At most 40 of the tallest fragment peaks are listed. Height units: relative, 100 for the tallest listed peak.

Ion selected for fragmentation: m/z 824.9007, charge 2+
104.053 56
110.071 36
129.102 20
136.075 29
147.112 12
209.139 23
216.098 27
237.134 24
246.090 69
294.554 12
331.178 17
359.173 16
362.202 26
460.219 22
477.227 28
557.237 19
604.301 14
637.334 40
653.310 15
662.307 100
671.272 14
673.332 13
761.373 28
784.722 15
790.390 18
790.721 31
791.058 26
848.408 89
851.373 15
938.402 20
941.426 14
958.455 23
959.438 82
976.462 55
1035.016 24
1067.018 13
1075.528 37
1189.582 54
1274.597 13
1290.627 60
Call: GGMITNVQSVGQDSQK
ID confidence: 0.99
Theoretical neutral mass: 1647.7886 Da
Mass error: -1.1 ppm
Backbone bonds with an ion: 11 of 15
Precursor neutral mass: 1647.787 Da
Interpreted peaks:
104.053 56 immonium M
110.071 36 ?
129.102 20 y1-H2O
136.075 29 ?
147.112 12 y1
209.139 23 ?
216.098 27 internal-TN
237.134 24 ?
246.090 69 b3
294.554 12 ?
331.178 17 a4
359.173 16 b4
362.202 26 y3
460.219 22 b5
477.227 28 y4
557.237 19 b6-NH3
604.301 14 ?
637.334 40 ?
653.310 15 ?
662.307 100 y6
671.272 14 ?
673.332 13 b7
761.373 28 y7
784.722 15 ?
790.390 18 ?
790.721 31 ?
791.058 26 ?
848.408 89 y8
851.373 15 ?
938.402 20 ?
941.426 14 ?
958.455 23 y9-H2O
959.438 82 y9-NH3
976.462 55 y9
1035.016 24 ?
1067.018 13 ?
1075.528 37 y10
1189.582 54 y11
1274.597 13 ?
1290.627 60 y12

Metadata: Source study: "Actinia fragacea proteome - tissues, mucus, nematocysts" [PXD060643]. This one is from Actinia fragacea. Recorded for this sample: extract: SDT buffer protein extract, trypsin digest. Digested with trypsin. These spectra were measured on Q Exactive HF.